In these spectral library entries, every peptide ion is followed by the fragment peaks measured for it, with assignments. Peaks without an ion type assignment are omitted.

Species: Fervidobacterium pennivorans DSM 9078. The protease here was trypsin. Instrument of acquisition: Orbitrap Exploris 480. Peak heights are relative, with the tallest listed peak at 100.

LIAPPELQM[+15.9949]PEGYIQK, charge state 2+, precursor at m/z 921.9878
1) pic 773.383 intensité 100 [y(13) 2+]
2) pic 741.385 intensité 64 [y(13)-CH4SO 2+]
3) pic 227.175 intensité 45 [b(2)]
4) pic 199.180 intensité 41 [a(2)]
5) pic 834.434 intensité 39 [y(7)]
6) pic 129.102 intensité 33 [y(1)-H2O]
7) pic 1448.707 intensité 28 [y(12)]
8) pic 141.102 intensité 21 [int AP-CO]
9) pic 258.144 intensité 20 [y(2)-NH3]
10) pic 275.171 intensité 19 [y(2)]
11) pic 147.113 intensité 19 [y(1)]
12) pic 1384.710 intensité 18 [y(12)-CH4SO]
13) pic 136.076 intensité 17 [Imm-Y]
14) pic 169.097 intensité 16 [int AP]
15) pic 1545.766 intensité 14 [y(13)]
16) pic 1481.761 intensité 14 [y(13)-CH4SO]
17) pic 257.160 intensité 13 [y(2)-H2O]
18) pic 724.855 intensité 13 [y(12) 2+]
19) pic 712.331 intensité 12 [int PPELQM[+15.9949]]
20) pic 608.341 intensité 11 [y(5)]
21) pic 324.156 intensité 11 [int PPE]
22) pic 388.254 intensité 10 [y(3)]
23) pic 917.474 intensité 10 [y(8)-CH4SO]
24) pic 298.213 intensité 10 [b(3)]
25) pic 981.468 intensité 10 [y(8)]
26) pic 437.239 intensité 9 [int PPEL]
27) pic 565.296 intensité 8 [int PPELQ]
28) pic 227.103 intensité 8 [int PE]
29) pic 130.086 intensité 7 [y(1)-NH3]
30) pic 1222.618 intensité 7 [y(10)]
31) pic 195.113 intensité 7 [int PP]
32) pic 809.406 intensité 6 [y(14) 2+ isotope]
33) pic 1109.530 intensité 6 [y(9)]
34) pic 765.373 intensité 6 [y(13)-NH3 2+ isotope]
35) pic 242.149 intensité 5 [int LQ]
36) pic 692.860 intensité 5 [y(12)-CH4SO 2+]
37) pic 1045.528 intensité 5 [y(9)-CH4SO]
38) pic 808.909 intensité 5 [y(14) 2+]
39) pic 764.873 intensité 5 [y(13)-NH3 2+]
40) pic 1092.506 intensité 5 [y(9)-NH3]
41) pic 280.200 intensité 4 [b(3)-H2O]
42) pic 1351.651 intensité 4 [y(11)]
43) pic 1616.813 intensité 4 [y(14)]
44) pic 395.192 intensité 4 [int APPE]
45) pic 560.273 intensité 4 [int PEGYI]
46) pic 284.124 intensité 3 [int PEG]
47) pic 340.187 intensité 3 [int PEL]
48) pic 282.181 intensité 3 [int IAP]
49) pic 777.395 intensité 3 [y(14)-CH4SO 2+ isotope]
50) pic 615.277 intensité 3 [int PELQM[+15.9949]]
51) pic 776.900 intensité 3 [y(14)-CH4SO 2+]
52) pic 468.244 intensité 3 [int PELQ]
53) pic 688.333 intensité 3 [int PEGYIQ]
54) pic 167.118 intensité 3 [int PP-CO]
55) pic 447.188 intensité 3 [int PEGY]
Estimated probability: 99%

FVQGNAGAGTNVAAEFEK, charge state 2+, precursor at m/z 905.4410
1) pic 1193.578 intensité 100 [y(12)]
2) pic 219.149 intensité 89 [a(2)]
3) pic 1065.518 intensité 80 [y(10)]
4) pic 120.081 intensité 75 [Imm-F]
5) pic 694.341 intensité 54 [y(6)]
6) pic 1435.677 intensité 48 [y(15)]
7) pic 623.304 intensité 39 [y(5)]
8) pic 1264.616 intensité 36 [y(13)]
9) pic 1136.556 intensité 34 [y(11)]
10) pic 423.224 intensité 33 [y(3)]
11) pic 247.144 intensité 32 [b(2)]
12) pic 552.266 intensité 25 [y(4)]
13) pic 907.457 intensité 23 [y(8)]
14) pic 129.102 intensité 22 [y(1)-H2O]
15) pic 147.113 intensité 21 [y(1)]
16) pic 375.201 intensité 21 [b(3)]
17) pic 300.129 intensité 21 [int QGN]
18) pic 186.087 intensité 19 [int QG]
19) pic 773.363 intensité 18 [y(16)-H2O 2+]
20) pic 793.409 intensité 17 [y(7)]
21) pic 1546.716 intensité 17 [y(16)-NH3]
22) pic 1008.497 intensité 17 [y(9)]
23) pic 1378.653 intensité 16 [y(14)]
24) pic 617.303 intensité 15 [b(6)]
25) pic 600.272 intensité 14 [b(6)-NH3]
26) pic 228.133 intensité 11 [int VQ]
27) pic 529.241 intensité 11 [b(5)-NH3]
28) pic 371.168 intensité 10 [int QGNA]
29) pic 258.144 intensité 10 [y(2)-H2O]
30) pic 1418.657 intensité 9 [y(15)-NH3]
31) pic 130.086 intensité 9 [y(1)-NH3]
32) pic 276.155 intensité 8 [y(2)]
33) pic 432.222 intensité 8 [b(4)]
34) pic 534.256 intensité 7 [y(4)-H2O]
35) pic 1175.561 intensité 7 [y(12)-H2O]
36) pic 243.108 intensité 7 [int GNA]
37) pic 285.155 intensité 6 [int VQG]
38) pic 1563.742 intensité 6 [y(16)]
39) pic 890.419 intensité 5 [y(8)-NH3]
40) pic 728.337 intensité 5 [b(8)-NH3]
41) pic 657.293 intensité 5 [b(7)-NH3]
42) pic 201.087 intensité 5 [int AE]
43) pic 277.117 intensité 4 [int EF]
44) pic 1545.743 intensité 4 [y(16)-H2O]
45) pic 1361.619 intensité 4 [y(14)-NH3]
Estimated probability: 99%